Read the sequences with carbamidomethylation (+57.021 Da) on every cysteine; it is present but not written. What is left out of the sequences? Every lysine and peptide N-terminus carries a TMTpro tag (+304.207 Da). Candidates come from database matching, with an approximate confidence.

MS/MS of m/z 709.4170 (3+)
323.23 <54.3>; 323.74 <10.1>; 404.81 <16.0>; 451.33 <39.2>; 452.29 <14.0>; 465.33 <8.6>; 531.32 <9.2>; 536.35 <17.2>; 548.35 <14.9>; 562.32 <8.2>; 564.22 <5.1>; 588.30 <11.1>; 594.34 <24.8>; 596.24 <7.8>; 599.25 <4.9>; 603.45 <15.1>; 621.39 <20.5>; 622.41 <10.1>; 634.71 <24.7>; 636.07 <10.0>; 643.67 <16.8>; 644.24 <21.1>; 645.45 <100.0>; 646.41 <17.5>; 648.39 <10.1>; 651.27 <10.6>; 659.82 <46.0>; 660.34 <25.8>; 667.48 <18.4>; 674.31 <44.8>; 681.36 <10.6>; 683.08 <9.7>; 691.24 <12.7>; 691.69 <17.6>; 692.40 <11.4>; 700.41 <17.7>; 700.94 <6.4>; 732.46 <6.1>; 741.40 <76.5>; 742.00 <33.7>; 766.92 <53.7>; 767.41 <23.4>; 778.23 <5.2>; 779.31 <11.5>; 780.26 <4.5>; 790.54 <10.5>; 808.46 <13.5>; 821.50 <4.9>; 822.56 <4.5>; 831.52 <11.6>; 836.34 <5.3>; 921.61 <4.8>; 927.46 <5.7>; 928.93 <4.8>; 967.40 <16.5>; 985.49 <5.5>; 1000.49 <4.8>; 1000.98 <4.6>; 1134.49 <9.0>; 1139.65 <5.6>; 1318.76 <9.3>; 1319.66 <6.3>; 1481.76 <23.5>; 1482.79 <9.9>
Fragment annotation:
451.33  y1
548.35  y2
645.45  y3
323.23  y3^2+
808.46  y4
404.81  y4^2+
921.61  y5
648.39  y9^2+
732.46  b5
831.52  b6
1134.49  b9
603.45  b10^2+
1318.76  b11
659.82  b11^2+
1481.76  b12
741.40  b12^2+
594.34  b10-H2O^2+
531.32  b2 or y2-NH3
452.29  y1 13C
646.41  y3 13C
1319.66  b11 13C
1482.79  b12 13C
Match: ILSGGVDSTALYPPK
Probability: 99%
Modifications: only the fixed ones; Formula: C85[13C]14H162N18[15N]4O28; Monoisotopic mass: 2125.2280 Da; Precursor mass error: +0.5 ppm; Share of listed intensity explained: 48%; Bonds covered: 8 of 14; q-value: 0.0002; Source protein: Transcription termination factor Rho (rho, A0A291QGB5); Taxon: Streptomyces formicae; Precursor neutral mass: 2125.229 Da; Residues whose order the peaks leave open: I1-G5, D7-T9

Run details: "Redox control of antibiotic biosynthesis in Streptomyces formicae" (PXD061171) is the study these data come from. Sample origin: Streptomyces formicae. The sample: material: whole-cell biomass; medium: SFM agar; time: 5 days growth. Protease for the digest: trypsin. MS/MS on Orbitrap Eclipse, fragmentation by CID. Fragments were measured at unit resolution, so match them within 0.5 m/z.